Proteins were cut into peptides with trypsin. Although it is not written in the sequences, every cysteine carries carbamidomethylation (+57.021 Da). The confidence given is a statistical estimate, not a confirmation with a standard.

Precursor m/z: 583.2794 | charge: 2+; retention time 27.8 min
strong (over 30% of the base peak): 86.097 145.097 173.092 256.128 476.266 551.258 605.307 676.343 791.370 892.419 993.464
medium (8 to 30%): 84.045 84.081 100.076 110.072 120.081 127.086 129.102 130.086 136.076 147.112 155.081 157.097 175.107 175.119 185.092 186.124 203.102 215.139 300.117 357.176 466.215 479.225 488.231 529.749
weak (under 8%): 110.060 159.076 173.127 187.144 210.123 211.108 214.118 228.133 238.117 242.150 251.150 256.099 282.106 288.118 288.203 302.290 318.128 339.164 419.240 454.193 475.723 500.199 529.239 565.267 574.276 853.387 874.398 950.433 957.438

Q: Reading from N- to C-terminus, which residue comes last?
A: Arginine, i.e. R.

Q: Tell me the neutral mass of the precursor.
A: 1164.544 Da, obtained as 2 × (m/z − 1.00728).

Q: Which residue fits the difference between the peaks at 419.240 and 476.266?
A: Subtraction gives 57.026, which matches the residue mass of glycine (G) (57.021).

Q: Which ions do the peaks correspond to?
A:
Imm-E-H2O 84.05
Imm-L/I 86.10
a2 145.10
b2-H2O 155.08
b2 173.09
internal TT-CO 175.11
y1 175.12
internal TT-H2O 185.09
internal TT 203.10
b3-H2O 256.13
internal TDA 288.12
y2 288.20
internal TTD-H2O 300.12
internal TTD 318.13
b4-H2O 357.18
y3 419.24
y4 476.27
y9-H2O(2+) 488.23
p-H2O(2+) 574.28
y5 605.31
y6 676.34
y7 791.37
y8 892.42
y9 993.46

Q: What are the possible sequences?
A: ATTTDAEGMIR - near certain, 99%

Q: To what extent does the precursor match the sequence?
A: The calculated value is m/z 583.2795, and the resulting error is -0.2 ppm.